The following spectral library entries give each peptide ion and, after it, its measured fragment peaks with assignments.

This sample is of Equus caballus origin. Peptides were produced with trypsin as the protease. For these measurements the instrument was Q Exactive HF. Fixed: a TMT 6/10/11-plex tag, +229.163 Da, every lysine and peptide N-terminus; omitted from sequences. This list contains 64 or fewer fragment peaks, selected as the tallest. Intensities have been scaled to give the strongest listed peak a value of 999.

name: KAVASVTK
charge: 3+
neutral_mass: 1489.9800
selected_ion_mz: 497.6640
mz: [110.072, 112.087, 136.076, 159.133, 173.150, 175.119, 175.156, 176.159, 186.153, 188.159, 212.942, 229.166, 230.170, 248.181, 280.220, 287.191, 294.217, 315.738, 329.736, 331.217, 344.213, 359.212, 365.273, 376.275, 379.270, 400.276, 414.788, 444.306, 450.256, 457.295, 458.304, 461.773, 465.805, 472.296, 477.323, 493.841, 523.307, 539.338, 551.302, 567.335, 567.808, 587.428, 611.371, 631.416, 631.856, 659.361, 663.423, 664.386, 666.934, 667.374, 667.434, 667.874, 667.935, 734.460, 767.424, 833.529, 836.472, 864.478, 904.567, 915.600, 1176.739, 1177.612, 1180.757, 1181.634]
abundance: [277, 50, 141, 51, 52, 80, 50, 64, 61, 101, 92, 45, 999, 895, 71, 48, 68, 142, 173, 49, 45, 140, 168, 342, 175, 46, 130, 77, 62, 49, 167, 44, 224, 67, 180, 78, 44, 68, 138, 103, 117, 53, 129, 54, 57, 43, 119, 44, 171, 137, 277, 396, 333, 152, 48, 48, 54, 92, 55, 57, 57, 79, 56, 47]
annotation: [null, null, null, null, null, null, null, null, null, null, null, null, "cleaved tag", null, null, null, "b1++", null, "b2++", null, null, null, null, "y1", "b3++", null, "b4++", null, null, null, "b5++", null, null, null, "y2", null, null, null, null, null, null, "b1", null, null, null, null, "y4", null, null, null, null, null, null, "y5", null, "y6", null, null, "y7", "b5", null, null, null, null]
How sure: 0.99

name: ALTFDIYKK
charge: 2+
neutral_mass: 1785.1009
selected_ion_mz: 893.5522
mz: [155.126, 156.123, 157.133, 158.130, 158.136, 159.133, 173.150, 175.156, 176.160, 186.153, 188.160, 213.202, 229.166, 230.170, 248.181, 273.212, 301.207, 313.244, 376.275, 386.296, 389.181, 414.291, 471.313, 487.344, 505.344, 515.339, 634.412, 636.391, 662.407, 686.915, 705.924, 714.929, 733.533, 739.471, 741.480, 743.456, 777.434, 806.484, 814.492, 814.996, 851.555, 852.552, 854.565, 871.546, 884.552, 890.518, 896.596, 1008.680, 1009.681, 1053.584, 1070.605, 1124.708, 1254.714, 1255.721, 1271.778, 1372.824, 1410.841, 1428.849, 1485.910, 1556.945, 1610.960, 1613.971, 1627.982, 1628.983]
abundance: [38, 72, 40, 33, 75, 61, 67, 45, 84, 41, 61, 97, 39, 999, 31, 226, 508, 37, 277, 102, 48, 352, 46, 47, 205, 234, 78, 35, 67, 37, 65, 89, 211, 42, 32, 70, 545, 36, 41, 87, 39, 49, 48, 54, 95, 145, 276, 31, 379, 88, 39, 173, 29, 37, 154, 238, 83, 47, 139, 154, 77, 45, 382, 696]
annotation: [null, null, null, null, null, null, null, null, null, null, null, null, null, "cleaved tag", null, "a1", "b1", null, "y1", "a2", null, "b2", null, "a3", "y4++", "b3", "a4", "y6++", "b4", "y7++", "b8++", null, "y2", null, null, "y8++", "b5", null, null, null, null, null, null, null, "precursor-H2O++", "b6", "y3", null, "y4", "b7", null, "y5", null, null, "y6", "y7", "b8", null, "y8", null, null, null, null, null]
How sure: 0.99

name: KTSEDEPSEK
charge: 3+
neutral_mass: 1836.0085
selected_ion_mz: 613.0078
mz: [145.218, 153.209, 175.119, 175.156, 176.159, 188.160, 213.440, 215.614, 230.170, 247.197, 248.180, 271.964, 330.743, 334.195, 335.940, 340.163, 344.741, 345.205, 353.309, 355.070, 374.260, 376.276, 388.258, 438.781, 452.756, 452.777, 474.300, 482.625, 487.305, 501.790, 505.318, 509.792, 510.292, 532.276, 549.250, 560.816, 574.813, 581.324, 587.429, 592.351, 602.331, 607.007, 611.091, 689.403, 719.429, 800.437, 818.446, 830.951, 831.443, 839.949, 840.448, 861.452, 862.452, 865.461, 933.472, 941.478, 992.495, 1019.577, 1084.589, 1120.625, 1148.620, 1250.596, 1520.770, 1522.757]
abundance: [32, 31, 33, 43, 102, 67, 300, 35, 454, 41, 49, 32, 64, 31, 33, 35, 63, 82, 31, 38, 43, 307, 37, 62, 33, 175, 121, 40, 34, 45, 160, 36, 999, 62, 71, 152, 347, 53, 57, 321, 38, 174, 41, 599, 38, 106, 198, 37, 71, 274, 615, 68, 120, 51, 79, 40, 41, 205, 34, 88, 113, 39, 50, 92]
annotation: [null, null, null, null, null, null, null, null, "cleaved tag", null, null, null, null, null, null, null, "b2++", "y4++", null, null, null, "y1", "b3++", null, null, "b4++", null, null, "y2-H2O", null, "y2", null, "b5++", null, null, null, "b6++", null, "b1", "y3", null, "precursor-H2O+++", null, "y4", null, "y5-H2O", "y5", null, null, null, null, null, null, null, "y6", null, null, "b5", null, "a6", "b6", "y9", null, null]
How sure: 0.99

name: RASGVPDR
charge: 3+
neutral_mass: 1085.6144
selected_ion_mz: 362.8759
mz: [110.072, 112.087, 114.128, 115.087, 116.071, 141.102, 149.023, 154.086, 157.108, 158.092, 175.119, 185.092, 193.639, 194.103, 213.087, 214.347, 215.160, 230.113, 230.170, 231.097, 247.196, 250.163, 251.046, 258.676, 273.119, 287.187, 290.146, 301.184, 327.166, 336.220, 336.721, 344.249, 350.718, 351.199, 354.697, 356.875, 369.201, 369.245, 370.172, 387.198, 399.245, 412.287, 420.767, 440.282, 456.759, 464.751, 465.752, 466.253, 479.225, 495.768, 509.304, 527.315, 543.288, 556.340, 566.324, 584.335, 601.362, 630.319, 655.409, 672.436, 683.401, 700.431, 701.358, 755.385]
abundance: [79, 135, 49, 99, 122, 33, 55, 28, 31, 152, 999, 30, 118, 166, 120, 67, 57, 50, 108, 70, 42, 51, 164, 72, 71, 107, 100, 146, 35, 27, 487, 37, 206, 134, 57, 33, 51, 92, 105, 601, 39, 28, 56, 65, 168, 48, 61, 79, 46, 34, 40, 93, 65, 38, 60, 383, 67, 48, 40, 123, 56, 67, 79, 27]
annotation: [null, "immonium R-NH3", null, null, null, null, null, null, "y1-H2O", "y1-NH3", "y1", "PD-CO internal", "b1++", "y3++", "PD internal", null, null, null, "cleaved tag", null, null, null, null, null, "y2-NH3", null, "y2", "b4++", null, null, null, null, "b5++", null, null, "precursor-H2O+++", null, null, "y3-NH3", "y3", "b6++", null, null, "b2-NH3", "b7++", null, null, null, null, null, null, "b3-NH3", "y5", null, null, "b4-NH3", "b4", "y6", null, "a5", "b5-NH3", "b5", "y7", null]
How sure: 0.99

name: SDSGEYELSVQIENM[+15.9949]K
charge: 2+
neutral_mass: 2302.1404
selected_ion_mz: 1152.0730
mz: [173.150, 176.159, 186.153, 188.159, 212.920, 212.929, 230.170, 268.152, 273.212, 289.207, 292.194, 301.243, 317.202, 320.226, 376.275, 432.229, 459.312, 519.261, 523.311, 573.355, 576.283, 637.355, 677.329, 702.398, 705.325, 766.394, 815.482, 840.393, 868.388, 879.481, 926.513, 943.540, 969.437, 997.431, 1007.538, 1042.610, 1082.521, 1084.562, 1110.513, 1111.074, 1119.577, 1120.078, 1129.641, 1144.564, 1169.551, 1179.535, 1197.547, 1242.724, 1268.621, 1278.605, 1296.616, 1313.640, 1371.770, 1424.672, 1534.833, 1537.757, 1666.802, 1780.849, 1807.931, 2009.986, 2064.004, 2081.021, 2082.025, 2146.014]
abundance: [32, 49, 28, 45, 69, 41, 579, 40, 83, 53, 42, 75, 92, 27, 243, 364, 144, 101, 40, 185, 62, 76, 100, 184, 321, 52, 156, 69, 185, 31, 52, 165, 76, 446, 31, 69, 52, 32, 240, 123, 86, 999, 169, 38, 33, 130, 184, 97, 42, 117, 136, 30, 57, 200, 71, 101, 85, 63, 59, 42, 40, 70, 176, 34]
annotation: [null, null, null, null, null, null, "cleaved tag", null, null, "a1", null, null, "b1", null, "y1", "b2", "y2-CH4SO", "b3", "y2", "y3-CH4SO", "b4", "y3", "a5", "y4-CH4SO", "b5", "y4", "y5-CH4SO", "a6", "b6", "y5", null, "y6-CH4SO", "a7", "b7", "y6", "y7-CH4SO", "a8", null, "b8", null, null, "precursor-CH4SO++", "y8-CH4SO", null, "a9", "b9-H2O", "b9", "y9-CH4SO", "a10", "b10-H2O", "b10", null, "y10-CH4SO", "b11", "y11-CH4SO", "b12", "b13", "b14", "y14-CH4SO", null, null, null, null, null]
How sure: 0.99